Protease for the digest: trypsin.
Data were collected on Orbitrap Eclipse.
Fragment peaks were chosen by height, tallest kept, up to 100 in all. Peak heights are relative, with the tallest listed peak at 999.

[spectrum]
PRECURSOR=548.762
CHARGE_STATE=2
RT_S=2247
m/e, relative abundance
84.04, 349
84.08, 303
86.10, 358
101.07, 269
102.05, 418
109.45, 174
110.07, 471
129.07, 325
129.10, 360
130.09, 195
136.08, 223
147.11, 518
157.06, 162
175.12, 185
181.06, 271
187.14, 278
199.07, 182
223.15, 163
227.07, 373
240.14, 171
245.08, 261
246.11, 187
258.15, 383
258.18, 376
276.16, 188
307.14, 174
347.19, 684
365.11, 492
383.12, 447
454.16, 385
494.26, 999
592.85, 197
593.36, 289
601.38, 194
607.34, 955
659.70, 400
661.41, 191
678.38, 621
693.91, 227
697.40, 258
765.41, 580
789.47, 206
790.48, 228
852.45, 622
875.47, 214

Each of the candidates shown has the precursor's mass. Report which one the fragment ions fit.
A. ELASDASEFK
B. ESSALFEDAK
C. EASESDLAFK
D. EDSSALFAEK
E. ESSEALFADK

D
b and y ions matched to peaks: 1 for A, 1 for B, 1 for C, 9 for D and 1 for E.

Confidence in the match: 99%
Marked peaks:
imm. E-H2O	84.04
imm. K-NH3	84.08
imm. L/I	86.10
a1	102.05
y1-H2O	129.10
y1-NH3	130.09
y1	147.11
b2-H2O	227.07
b2	245.08
int. SSA	246.11
y2-H2O	258.15
y2	276.16
y3	347.19
y4	494.26
y5	607.34
y6	678.38
y7	765.41
y8	852.45